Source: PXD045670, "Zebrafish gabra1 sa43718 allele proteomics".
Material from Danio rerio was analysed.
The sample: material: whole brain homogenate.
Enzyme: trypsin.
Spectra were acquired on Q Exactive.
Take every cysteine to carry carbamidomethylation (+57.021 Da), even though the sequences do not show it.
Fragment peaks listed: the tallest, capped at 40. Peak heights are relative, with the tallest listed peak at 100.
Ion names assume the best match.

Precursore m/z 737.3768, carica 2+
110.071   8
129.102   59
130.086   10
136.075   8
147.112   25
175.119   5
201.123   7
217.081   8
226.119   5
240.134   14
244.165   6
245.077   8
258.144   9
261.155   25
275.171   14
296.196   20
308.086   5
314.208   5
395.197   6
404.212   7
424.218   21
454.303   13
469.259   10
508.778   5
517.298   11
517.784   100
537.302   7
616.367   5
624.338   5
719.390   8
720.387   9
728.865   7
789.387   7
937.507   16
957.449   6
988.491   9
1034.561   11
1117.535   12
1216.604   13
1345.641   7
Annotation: 129.102 y1-H2O, 130.086 y1-NH3, 147.112 y1, 201.123 y2-NH3, 240.134 b2-H2O, 258.144 b2, 275.171 y3, 404.212 y4, 517.298 y5, 616.367 y6, 728.865 parent-NH3(2+), 957.449 b8, 988.491 y9, 1117.535 y10, 1216.604 y11, 1345.641 y12
Peptide call: KEVENEEVLEGAK
How sure: near certain, 99%
Other contenders: none close
Chemical formula: C62H104N16O25
Explained intensity: 40%
Bonds covered: 9 of 12
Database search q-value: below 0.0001
From protein: Microtubule-associated protein (map2, A0A8M3AW90)
Organism: Danio rerio
Order taken from the database: N5-E7, G11-A12